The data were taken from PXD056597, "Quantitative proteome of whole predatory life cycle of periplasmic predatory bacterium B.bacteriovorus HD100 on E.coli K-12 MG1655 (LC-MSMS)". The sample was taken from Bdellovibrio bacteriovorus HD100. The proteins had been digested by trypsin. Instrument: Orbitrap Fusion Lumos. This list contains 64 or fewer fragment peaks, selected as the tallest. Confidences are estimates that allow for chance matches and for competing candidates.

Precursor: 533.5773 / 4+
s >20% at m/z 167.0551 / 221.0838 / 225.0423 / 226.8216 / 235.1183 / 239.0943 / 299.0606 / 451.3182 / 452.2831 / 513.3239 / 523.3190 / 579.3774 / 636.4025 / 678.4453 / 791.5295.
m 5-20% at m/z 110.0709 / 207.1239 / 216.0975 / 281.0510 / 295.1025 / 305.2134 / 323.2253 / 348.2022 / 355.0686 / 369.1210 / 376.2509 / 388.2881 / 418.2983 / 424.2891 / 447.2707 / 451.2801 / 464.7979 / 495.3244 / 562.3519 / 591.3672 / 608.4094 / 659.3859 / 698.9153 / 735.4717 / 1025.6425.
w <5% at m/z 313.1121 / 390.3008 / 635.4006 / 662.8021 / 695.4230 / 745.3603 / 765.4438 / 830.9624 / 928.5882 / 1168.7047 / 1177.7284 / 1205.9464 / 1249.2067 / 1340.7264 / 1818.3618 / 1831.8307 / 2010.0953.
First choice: [+304.2071]-FALVNTGVPHLVQK[+304.2071] (confidence 99%)
Monoisotopic mass: 2130.2810 Da
Error: -0.4 ppm
Share of listed intensity explained: 53%
From protein: Diaminopimelate epimerase (dapF, Q6MRN0)
Assignments:
| m/z | ion |
|---|---|
| 636.4025 | b3 |
| 523.3190 | b2 |
| 513.3239 | y6^2 |
| 579.3774 | y2 |
| 678.4453 | y3 |
| 235.1183 | internal PH |
| 451.3182 | y1 |
| 452.2831 | b1 |
| 791.5295 | y4 |
| 110.0709 | immonium H |
| 735.4717 | b4 |
| 305.2134 | tag ion |
| 216.0975 | internal NT |
| 1025.6425 | y6 |
| 608.4094 | a3 |
| 464.7979 | y5^2 |
| 207.1239 | internal PH-CO |
| 495.3244 | a2 |
| 698.9153 | y10^2 |
| 562.3519 | y2-NH3 |
| 348.2022 | internal PHL |
| 424.2891 | a1 |
| 591.3672 | y8^2 |
| 447.2707 | internal VPHL |
| 928.5882 | y5 |